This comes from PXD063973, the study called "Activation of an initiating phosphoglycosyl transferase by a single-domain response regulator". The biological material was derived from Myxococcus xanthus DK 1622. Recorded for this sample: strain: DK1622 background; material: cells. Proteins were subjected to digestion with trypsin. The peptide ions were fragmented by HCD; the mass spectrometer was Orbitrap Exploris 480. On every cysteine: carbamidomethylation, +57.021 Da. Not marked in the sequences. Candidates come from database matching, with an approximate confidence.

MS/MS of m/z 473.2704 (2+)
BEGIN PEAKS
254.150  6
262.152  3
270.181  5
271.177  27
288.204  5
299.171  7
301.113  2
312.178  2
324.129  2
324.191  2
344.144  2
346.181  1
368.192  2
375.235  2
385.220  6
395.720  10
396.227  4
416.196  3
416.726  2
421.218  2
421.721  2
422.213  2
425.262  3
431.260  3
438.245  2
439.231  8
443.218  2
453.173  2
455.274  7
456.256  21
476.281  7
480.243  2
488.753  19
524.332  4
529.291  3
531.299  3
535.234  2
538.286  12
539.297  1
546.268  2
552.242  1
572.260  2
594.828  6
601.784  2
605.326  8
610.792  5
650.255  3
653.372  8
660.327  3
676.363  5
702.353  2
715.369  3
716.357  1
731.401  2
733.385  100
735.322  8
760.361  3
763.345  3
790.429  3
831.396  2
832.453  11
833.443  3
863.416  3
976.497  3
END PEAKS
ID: LVGAETLSR [0.99]
Modifications: none
Theoretical neutral mass: 944.5291 Da
Mass error: -3.0 ppm
Matched intensity: 38%
Taxon: Myxococcus xanthus
Order not shown by the fragments: S8-R9
Ion assignments:
BEGIN PEAKS
254.150  6 "n/a"
262.152  3 "y2"
270.181  5 "b3"
271.177  27 "n/a"
288.204  5 "n/a"
299.171  7 "n/a"
301.113  2 "n/a"
312.178  2 "n/a"
324.129  2 "n/a"
324.191  2 "n/a"
344.144  2 "n/a"
346.181  1 "n/a"
368.192  2 "n/a"
375.235  2 "y3"
385.220  6 "n/a"
395.720  10 "n/a"
396.227  4 "n/a"
416.196  3 "n/a"
416.726  2 "y8++"
421.218  2 "n/a"
421.721  2 "n/a"
422.213  2 "n/a"
425.262  3 "n/a"
431.260  3 "n/a"
438.245  2 "n/a"
439.231  8 "n/a"
443.218  2 "n/a"
453.173  2 "n/a"
455.274  7 "n/a"
456.256  21 "n/a"
476.281  7 "y4"
480.243  2 "n/a"
488.753  19 "n/a"
524.332  4 "n/a"
529.291  3 "n/a"
531.299  3 "n/a"
535.234  2 "n/a"
538.286  12 "n/a"
539.297  1 "n/a"
546.268  2 "n/a"
552.242  1 "n/a"
572.260  2 "n/a"
594.828  6 "n/a"
601.784  2 "n/a"
605.326  8 "y5"
610.792  5 "n/a"
650.255  3 "n/a"
653.372  8 "n/a"
660.327  3 "n/a"
676.363  5 "y6"
702.353  2 "n/a"
715.369  3 "y7-H2O"
716.357  1 "y7-NH3"
731.401  2 "n/a"
733.385  100 "y7"
735.322  8 "n/a"
760.361  3 "n/a"
763.345  3 "n/a"
790.429  3 "n/a"
831.396  2 "n/a"
832.453  11 "y8"
833.443  3 "n/a"
863.416  3 "n/a"
976.497  3 "n/a"
END PEAKS
Likely co-fragmented peptide: EVLVGEHEVLHR (3+), giving y2 312.178, y3 425.262, y4 524.332, y5 653.372, y6 790.429, y8 976.497